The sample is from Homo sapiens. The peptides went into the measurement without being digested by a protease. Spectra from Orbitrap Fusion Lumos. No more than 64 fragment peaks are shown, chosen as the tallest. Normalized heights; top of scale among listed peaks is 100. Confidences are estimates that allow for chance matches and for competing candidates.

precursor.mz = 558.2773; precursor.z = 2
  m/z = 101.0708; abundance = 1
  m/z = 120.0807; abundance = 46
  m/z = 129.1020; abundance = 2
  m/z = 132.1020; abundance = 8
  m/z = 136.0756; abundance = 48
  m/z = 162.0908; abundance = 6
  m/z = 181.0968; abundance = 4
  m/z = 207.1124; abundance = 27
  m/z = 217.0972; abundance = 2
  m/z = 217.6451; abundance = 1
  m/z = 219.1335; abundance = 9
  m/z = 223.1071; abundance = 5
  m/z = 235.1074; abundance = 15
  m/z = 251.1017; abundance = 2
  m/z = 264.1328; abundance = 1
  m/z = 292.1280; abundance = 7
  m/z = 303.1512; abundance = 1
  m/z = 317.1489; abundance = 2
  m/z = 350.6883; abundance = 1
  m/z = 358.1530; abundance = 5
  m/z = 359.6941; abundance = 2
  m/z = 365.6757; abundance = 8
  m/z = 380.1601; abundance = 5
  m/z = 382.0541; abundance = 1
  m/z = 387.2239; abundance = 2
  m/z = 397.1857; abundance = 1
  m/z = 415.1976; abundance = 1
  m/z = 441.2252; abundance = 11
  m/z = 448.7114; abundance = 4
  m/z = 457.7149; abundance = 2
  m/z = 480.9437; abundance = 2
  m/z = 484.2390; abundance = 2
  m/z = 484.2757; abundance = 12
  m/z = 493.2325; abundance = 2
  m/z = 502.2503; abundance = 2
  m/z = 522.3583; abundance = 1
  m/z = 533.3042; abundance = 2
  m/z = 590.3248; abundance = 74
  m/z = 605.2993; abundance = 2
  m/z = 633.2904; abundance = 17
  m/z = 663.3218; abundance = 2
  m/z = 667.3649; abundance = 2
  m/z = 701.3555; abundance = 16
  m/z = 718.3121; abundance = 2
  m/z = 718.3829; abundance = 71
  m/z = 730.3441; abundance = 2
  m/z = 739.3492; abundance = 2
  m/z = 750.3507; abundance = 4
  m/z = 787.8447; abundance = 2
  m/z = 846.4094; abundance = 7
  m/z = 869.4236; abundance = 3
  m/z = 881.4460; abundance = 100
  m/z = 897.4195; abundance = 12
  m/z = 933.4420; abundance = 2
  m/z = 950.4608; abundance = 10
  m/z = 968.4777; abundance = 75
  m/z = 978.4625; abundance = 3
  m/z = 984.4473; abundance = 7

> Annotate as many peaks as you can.
mz,ion
132.1020,y1
219.1335,y2
533.3042,y5
590.3248,y6
718.3829,y7
359.6941,y7++
881.4460,y8
441.2252,y8++
968.4777,y9
235.1074,b2
739.3492,b6
897.4195,b8
984.4473,b9
701.3555,y7-NH3
350.6883,y7-H2O++
950.4608,y9-H2O
217.0972,b2-H2O
380.1601,b3-H2O
397.1857,b7-NH3++
207.1124,a2
869.4236,a8
223.1071,int(SY-CO)
251.1017,int(SY)
264.1328,int(YQ-CO)
292.1280,int(YQ)
101.0708,imm. Q
120.0807,imm. F
136.0756,imm. Y

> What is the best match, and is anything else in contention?
- FSYQGRASSL (prob. 0.99)

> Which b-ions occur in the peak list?
b2, b6, b8 and b9.

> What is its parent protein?
28S rRNA (cytosine-C(5))-methyltransferase (NSUN5, Q96P11), residues 159 to 168.

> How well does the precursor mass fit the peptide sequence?
Error -0.6 ppm vs. calculated m/z 558.2776.